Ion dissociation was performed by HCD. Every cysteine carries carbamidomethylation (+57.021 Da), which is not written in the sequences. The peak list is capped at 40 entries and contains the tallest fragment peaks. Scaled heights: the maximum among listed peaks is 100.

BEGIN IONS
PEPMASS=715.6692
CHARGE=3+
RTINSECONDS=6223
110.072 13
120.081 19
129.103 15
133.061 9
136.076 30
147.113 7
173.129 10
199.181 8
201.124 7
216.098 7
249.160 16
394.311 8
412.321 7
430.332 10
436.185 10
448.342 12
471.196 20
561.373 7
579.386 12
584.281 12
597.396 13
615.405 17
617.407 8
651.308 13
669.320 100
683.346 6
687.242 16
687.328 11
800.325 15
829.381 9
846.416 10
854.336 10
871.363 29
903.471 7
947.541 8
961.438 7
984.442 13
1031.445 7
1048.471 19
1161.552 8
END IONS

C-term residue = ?
Residue: asparagine (N).

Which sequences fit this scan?
NECDPALALLSDYVLHNSN [99%]

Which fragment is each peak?
- imm(H), 110.072
- y1, 133.061
- imm(Y), 136.076
- internal LS-CO, 173.129
- internal LS, 201.124
- a2, 216.098
- y4, 471.196
- internal PALALL, 579.386
- y5, 584.281
- y6, 683.346
- b6, 687.242
- b7, 800.325
- y7-NH3, 829.381
- y7, 846.416
- b8-NH3, 854.336
- b8, 871.363
- y8, 961.438
- b9, 984.442
- y9-NH3, 1031.445
- y9, 1048.471
- y10, 1161.552